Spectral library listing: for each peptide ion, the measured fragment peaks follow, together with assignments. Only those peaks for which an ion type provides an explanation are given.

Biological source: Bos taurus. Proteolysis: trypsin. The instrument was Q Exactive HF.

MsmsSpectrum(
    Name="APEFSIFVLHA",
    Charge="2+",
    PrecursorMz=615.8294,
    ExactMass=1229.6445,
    peaks={1062.554: (8, "y9"), 933.512: (11, "y8"), 786.451: (11, "y7"), 699.417: (4, "y6"), 586.336: (12, "y5"), 580.310: (16, "y10(2+)"), 447.259: (3, "SIFV internal"), 439.267: (4, "y4"), 374.171: (7, "PEF internal"), 340.197: (12, "y3"), 298.140: (17, "b3"), 280.129: (5, "b3-H2O"), 251.150: (4, "LH internal"), 227.112: (25, "y2"), 201.123: (18, "SI internal"), 173.128: (18, "SI-CO internal"), 169.097: (23, "b2"), 141.102: (21, "a2"), 120.081: (16, "F immonium"), 110.072: (32, "H immonium"), 102.055: (16, "E immonium"), 86.097: (100, "L/I immonium")}
)
Assignment confidence: very strong

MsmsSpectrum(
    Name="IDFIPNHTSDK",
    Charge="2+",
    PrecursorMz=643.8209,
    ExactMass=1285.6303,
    peaks={1173.542: (7, "y10"), 1058.536: (6, "y9"), 911.449: (5, "y8"), 798.372: (100, "y7"), 781.348: (11, "y7-NH3"), 780.359: (11, "y7-H2O"), 652.268: (4, "PNHTSD internal"), 587.278: (14, "y5"), 450.214: (6, "y4"), 399.692: (12, "y7(2+)"), 376.187: (59, "b3"), 263.102: (7, "DF internal"), 261.160: (6, "FI internal"), 233.165: (24, "FI-CO internal"), 229.118: (35, "b2"), 201.123: (12, "a2"), 147.113: (8, "y1"), 130.086: (5, "y1-NH3"), 129.102: (15, "y1-H2O"), 120.081: (89, "F immonium"), 110.071: (7, "H immonium")}
)
Assignment confidence: very strong

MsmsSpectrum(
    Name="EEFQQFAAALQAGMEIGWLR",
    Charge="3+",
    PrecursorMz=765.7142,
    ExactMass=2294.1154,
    peaks={1160.580: (28, "y10"), 1032.526: (64, "y9"), 1022.440: (24, "b9"), 1010.504: (18, "y18-NH3(2+)"), 961.490: (100, "y8"), 951.412: (14, "b8"), 904.467: (20, "y7"), 862.374: (11, "b7-H2O"), 773.425: (11, "y6"), 644.384: (39, "y5"), 571.795: (14, "y10-H2O(2+)"), 531.302: (45, "y4"), 474.278: (17, "y3"), 288.202: (29, "y2"), 175.119: (36, "y1"), 159.092: (22, "W immonium")}
)
Assignment confidence: very strong